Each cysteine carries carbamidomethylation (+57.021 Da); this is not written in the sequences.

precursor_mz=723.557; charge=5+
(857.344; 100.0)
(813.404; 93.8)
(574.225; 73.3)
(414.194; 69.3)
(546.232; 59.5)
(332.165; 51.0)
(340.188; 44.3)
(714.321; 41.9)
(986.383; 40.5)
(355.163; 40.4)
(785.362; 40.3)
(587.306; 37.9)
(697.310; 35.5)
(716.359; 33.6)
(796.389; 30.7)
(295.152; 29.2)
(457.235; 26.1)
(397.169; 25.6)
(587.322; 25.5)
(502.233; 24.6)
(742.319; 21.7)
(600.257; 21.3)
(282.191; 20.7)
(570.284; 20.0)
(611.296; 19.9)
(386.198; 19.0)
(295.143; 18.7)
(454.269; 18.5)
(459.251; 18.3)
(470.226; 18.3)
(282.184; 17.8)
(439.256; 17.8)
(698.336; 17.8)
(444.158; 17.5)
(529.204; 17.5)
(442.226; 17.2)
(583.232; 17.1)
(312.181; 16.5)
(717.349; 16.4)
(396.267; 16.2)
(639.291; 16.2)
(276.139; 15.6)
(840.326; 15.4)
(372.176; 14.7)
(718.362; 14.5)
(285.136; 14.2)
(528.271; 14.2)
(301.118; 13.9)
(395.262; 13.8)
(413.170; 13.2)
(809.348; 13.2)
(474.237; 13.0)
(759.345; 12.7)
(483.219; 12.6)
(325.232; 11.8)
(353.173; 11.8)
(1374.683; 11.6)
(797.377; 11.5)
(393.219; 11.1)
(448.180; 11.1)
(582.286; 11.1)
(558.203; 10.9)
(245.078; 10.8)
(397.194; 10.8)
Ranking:
1. CPRCPADEPLAIM[+15.9949]KPEIVFFGENLPEQFHR	fairly high
Molecular formula: C161H245N43O46S3
Theoretical neutral mass: 3612.7316 Da
Explained intensity: 70%
Bond coverage: 10 of 29
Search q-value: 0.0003
Precursor neutral mass: 3612.749 Da
Explained peaks: {"y2 +HR": 312.181, "y3 +F": 459.251, "y4 +Q": 587.306, "y5 +E": 716.359, "y6 +P": 813.404, "b3 +CPR": 414.194, "b4 +C": 574.225, "b6 +PA": 742.319, "b7 +D": 857.344, "b8 +E": 986.383, "y2-NH3": 295.152, "y3-NH3": 442.226, "y4-NH3": 570.284, "y5-H2O": 698.336, "y6-NH3": 796.389, "b3-NH3": 397.169, "b7-NH3": 840.326, "a3": 386.198, "a4": 546.232, "a6": 714.321, "int. DE": 245.078, "int. M[+15.9949]K": 276.139, "int. PLA": 282.184, "int. FH": 285.136, "int. GEN": 301.118, "int. AIM[+15.9949]": 332.165, "int. EPL": 340.188, "int. PEQ": 355.163, "int. PADE": 413.170, "int. PEIV": 439.256, "int. CPAD": 444.158, "int. M[+15.9949]KPE": 502.233, "int. PRCPA": 582.286, "int. PEQFH": 639.291, "int. PRCPAD": 697.310}

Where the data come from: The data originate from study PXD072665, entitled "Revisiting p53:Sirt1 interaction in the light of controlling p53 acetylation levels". Material from Homo sapiens was analysed. Recombinant proteins cross-linked with DSBU (50-fold excess, 4 °C, 60 min) or incubated with NAD+; digested with trypsin/AspN or ArgC; nano-LC C18 120 min gradient; timsTOF Pro DDA-PASEF. Sample details: material: recombinant Sirt1; treatment: DSBU cross-linking; extract: AspN and trypsin digest. The protease here was trypsin.